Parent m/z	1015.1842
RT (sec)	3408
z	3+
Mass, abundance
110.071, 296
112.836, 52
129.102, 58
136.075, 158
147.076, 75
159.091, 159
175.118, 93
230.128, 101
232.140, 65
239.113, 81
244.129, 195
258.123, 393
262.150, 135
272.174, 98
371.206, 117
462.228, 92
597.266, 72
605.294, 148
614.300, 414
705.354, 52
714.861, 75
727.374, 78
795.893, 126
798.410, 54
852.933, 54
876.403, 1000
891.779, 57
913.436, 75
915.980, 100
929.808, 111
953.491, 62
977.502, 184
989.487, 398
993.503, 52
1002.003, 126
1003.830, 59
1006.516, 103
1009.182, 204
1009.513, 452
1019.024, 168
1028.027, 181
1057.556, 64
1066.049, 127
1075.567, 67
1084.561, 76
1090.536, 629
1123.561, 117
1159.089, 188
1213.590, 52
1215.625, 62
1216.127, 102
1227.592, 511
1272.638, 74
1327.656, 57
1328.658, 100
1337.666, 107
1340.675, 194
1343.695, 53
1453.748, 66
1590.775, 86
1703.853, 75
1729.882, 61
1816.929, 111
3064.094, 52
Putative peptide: WAIENLADKGDTLYIIHTLPTSEAESR [99%]
Modified residues: none; Elemental formula: C135H211N35O45; Explained intensity: 83%; Cleavages seen: 18 of 26; Neutral mass: 3042.531 Da
Ions assigned:
imm. H: 110.071
imm. Y: 136.075
imm. W: 159.091
y1: 175.118
a2: 230.128
internal-HT: 239.113
internal-DK: 244.129
b2: 258.123
y2: 262.150
b3: 371.206
y4: 462.228
b5-NH3: 597.266
y11-H2O^2: 605.294
b13-H2O^2: 705.354
b6: 727.374
b14^2: 795.893
b7: 798.410
y8: 876.403
y24^3: 891.779
b8: 913.436
y16^2: 915.980
b17^2: 977.502
y9: 989.487
y18^2: 1002.003
parent-H2O^3: 1009.182
parent-NH3^3: 1009.513
b18-H2O^2: 1019.024
b18^2: 1028.027
y19^2: 1066.049
b19-H2O^2: 1075.567
b19^2: 1084.561
y10: 1090.536
y20^2: 1123.561
y21^2: 1159.089
b11: 1213.590
y22^2: 1215.625
y22^2 13C: 1216.127
y11: 1227.592
y23^2: 1272.638
y24-NH3^2: 1328.658
y12: 1340.675
y13: 1453.748
b14: 1590.775
b15: 1703.853
b16: 1816.929

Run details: Recorded for this sample: organism: Brassica napus; material: rapeseed protein isolate; extract: alkaline extraction, acid precipitation, soluble at pH 7.2, ultrafiltration 3 kDa. Protein cleavage by trypsin. Peptides were fragmented with HCD and the spectra were recorded on Orbitrap Exploris 480.